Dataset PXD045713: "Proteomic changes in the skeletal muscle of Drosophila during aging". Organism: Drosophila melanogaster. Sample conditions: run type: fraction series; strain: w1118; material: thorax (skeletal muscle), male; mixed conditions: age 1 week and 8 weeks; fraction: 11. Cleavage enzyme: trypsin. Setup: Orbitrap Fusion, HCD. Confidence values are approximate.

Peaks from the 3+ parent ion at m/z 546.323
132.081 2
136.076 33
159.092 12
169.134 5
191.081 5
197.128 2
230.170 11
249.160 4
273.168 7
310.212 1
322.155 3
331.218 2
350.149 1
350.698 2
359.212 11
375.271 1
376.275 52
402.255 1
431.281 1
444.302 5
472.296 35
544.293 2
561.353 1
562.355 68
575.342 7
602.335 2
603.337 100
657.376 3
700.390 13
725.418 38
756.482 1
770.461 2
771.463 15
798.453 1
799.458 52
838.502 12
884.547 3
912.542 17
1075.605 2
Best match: (+229.16)-ELMPVLYWK(+229.16) (very strong)
Formula: C74[13C]8H127N13[15N]2O17S | Calculated monoisotopic mass: 1635.9464 Da | Share of listed intensity explained: 95% | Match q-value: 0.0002 | Protein's organism: Drosophila melanogaster | Neutral mass: 1635.947 Da | Order not shown by the fragments: none
Explained peaks:
136.076,imm(Y)
159.092,imm(W)
169.134,internal PV-28
197.128,internal PV
230.170,intact tag
273.168,y2-17^2+
310.212,internal PVL
322.155,internal YW-28
331.218,a1
350.149,internal YW
359.212,b1
376.275,y1
444.302,a2
472.296,b2
562.355,y2
575.342,a3
603.337,b3
700.390,b4
725.418,y3
771.463,a5
799.458,b5
838.502,y4
884.547,a6
912.542,b6
1075.605,b7